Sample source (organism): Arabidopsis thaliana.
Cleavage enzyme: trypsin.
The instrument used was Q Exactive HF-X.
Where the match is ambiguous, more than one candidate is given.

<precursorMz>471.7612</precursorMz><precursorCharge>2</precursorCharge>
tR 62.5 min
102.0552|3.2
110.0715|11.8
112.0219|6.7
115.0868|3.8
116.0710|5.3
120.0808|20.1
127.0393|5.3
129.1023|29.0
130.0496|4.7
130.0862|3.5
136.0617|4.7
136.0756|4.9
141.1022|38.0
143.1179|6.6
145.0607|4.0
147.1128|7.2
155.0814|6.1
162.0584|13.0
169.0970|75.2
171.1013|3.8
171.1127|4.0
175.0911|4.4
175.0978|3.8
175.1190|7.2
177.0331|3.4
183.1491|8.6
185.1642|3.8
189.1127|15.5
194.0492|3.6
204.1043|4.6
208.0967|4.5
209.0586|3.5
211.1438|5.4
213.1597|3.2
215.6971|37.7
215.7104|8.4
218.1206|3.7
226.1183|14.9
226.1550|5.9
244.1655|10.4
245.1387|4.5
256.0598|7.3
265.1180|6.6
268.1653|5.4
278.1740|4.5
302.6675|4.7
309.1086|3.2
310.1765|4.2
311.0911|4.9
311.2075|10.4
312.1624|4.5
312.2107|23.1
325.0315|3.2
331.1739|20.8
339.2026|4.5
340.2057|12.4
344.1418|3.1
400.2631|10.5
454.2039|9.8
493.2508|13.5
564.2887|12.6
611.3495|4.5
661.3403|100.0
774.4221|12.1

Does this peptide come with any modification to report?
None.

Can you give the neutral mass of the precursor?
941.508 Da, where the mass equals 2 times (m/z − 1.00728).

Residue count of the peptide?
It contains 10 residues.

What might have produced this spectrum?
APIPAFGGGR (near certain, 99%)

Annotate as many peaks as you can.
120.0808 -> immonium F, 141.1022 -> a2, 169.0970 -> b2, 175.1190 -> y1, 183.1491 -> PI-CO internal, 211.1438 -> PI internal, 331.1739 -> y7²⁺, 493.2508 -> y5, 564.2887 -> y6, 661.3403 -> y7, 774.4221 -> y8